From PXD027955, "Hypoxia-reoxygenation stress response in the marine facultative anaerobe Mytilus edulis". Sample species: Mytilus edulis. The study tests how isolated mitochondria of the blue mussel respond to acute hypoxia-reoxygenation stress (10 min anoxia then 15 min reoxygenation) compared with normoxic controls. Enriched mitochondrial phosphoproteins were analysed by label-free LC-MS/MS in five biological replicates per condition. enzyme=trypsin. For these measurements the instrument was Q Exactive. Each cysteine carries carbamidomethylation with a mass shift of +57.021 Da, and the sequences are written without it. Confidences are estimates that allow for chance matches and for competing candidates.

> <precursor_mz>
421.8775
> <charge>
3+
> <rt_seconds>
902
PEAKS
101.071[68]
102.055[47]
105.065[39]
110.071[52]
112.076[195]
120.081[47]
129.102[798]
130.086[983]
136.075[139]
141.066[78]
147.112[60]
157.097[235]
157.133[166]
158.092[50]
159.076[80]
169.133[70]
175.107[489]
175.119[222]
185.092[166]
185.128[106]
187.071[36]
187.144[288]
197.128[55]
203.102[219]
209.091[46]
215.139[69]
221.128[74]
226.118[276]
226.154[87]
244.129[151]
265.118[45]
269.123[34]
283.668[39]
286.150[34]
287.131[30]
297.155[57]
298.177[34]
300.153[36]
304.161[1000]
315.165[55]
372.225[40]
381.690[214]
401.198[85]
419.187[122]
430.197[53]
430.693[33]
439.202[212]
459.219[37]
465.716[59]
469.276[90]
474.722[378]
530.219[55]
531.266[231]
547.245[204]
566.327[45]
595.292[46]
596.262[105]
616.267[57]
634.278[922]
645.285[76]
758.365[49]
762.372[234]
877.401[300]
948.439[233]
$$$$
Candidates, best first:
1. TTLADKSQDER | confident, 99%
Modifications: none; Molecular formula: C50H86N16O22; Calculated mass: 1262.6103 Da; Mass error: +0.3 ppm; Matched intensity: 64%; Protein: TRAP1 (MEDL_12079, A0A8S3QNR0); Protein's organism: Mytilus edulis; Precursor neutral mass: 1262.611 Da; Order taken from the database: none
Annotation:
- 101.071: immonium Q
- 102.055: immonium E
- 157.133: int. LA-28
- 158.092: y1-17
- 159.076: int. AD-28
- 175.107: a2
- 175.119: y1
- 185.092: b2-18
- 185.128: int. LA
- 187.071: int. AD
- 187.144: int. TL-28
- 197.128: int. TL-18
- 203.102: b2
- 215.139: int. TL
- 244.129: int. DK
- 265.118: y4-18^2
- 286.150: y2-18
- 287.131: y2-17
- 298.177: b3-18
- 300.153: int. LAD
- 304.161: y2
- 315.165: int. ADK
- 381.690: y6^2
- 419.187: y3
- 430.197: y7-18^2
- 430.693: y7-17^2
- 439.202: y7^2
- 459.219: int. DKSQ
- 465.716: y8-18^2
- 474.722: y8^2
- 530.219: y4-17
- 531.266: y9^2
- 547.245: y4
- 616.267: y5-18
- 634.278: y5
- 762.372: y6
- 877.401: y7
- 948.439: y8